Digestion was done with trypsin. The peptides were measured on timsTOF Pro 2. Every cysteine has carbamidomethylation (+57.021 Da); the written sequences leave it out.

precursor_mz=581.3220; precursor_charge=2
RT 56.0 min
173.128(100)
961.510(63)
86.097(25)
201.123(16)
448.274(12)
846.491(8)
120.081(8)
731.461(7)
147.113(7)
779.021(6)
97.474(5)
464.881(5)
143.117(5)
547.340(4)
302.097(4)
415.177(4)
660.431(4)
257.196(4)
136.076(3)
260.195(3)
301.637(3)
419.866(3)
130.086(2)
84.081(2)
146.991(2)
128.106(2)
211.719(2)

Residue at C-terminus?
Lysine (K).

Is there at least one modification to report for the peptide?
The answer is no.

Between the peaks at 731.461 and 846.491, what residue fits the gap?
The observed gap, 115.030, agrees with the residue mass of aspartate (D), 115.027.

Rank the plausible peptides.
SIDDALVSTIK
Probability correct: 0.99

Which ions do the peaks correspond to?
84.081 -> immonium K-17, 86.097 -> immonium L/I, 130.086 -> y(1)-17, 147.113 -> y(1), 173.128 -> a(2), 201.123 -> b(2), 260.195 -> y(2), 302.097 -> internal DDA, 415.177 -> internal IDDA, 448.274 -> y(4), 547.340 -> y(5), 660.431 -> y(6), 731.461 -> y(7), 846.491 -> y(8), 961.510 -> y(9)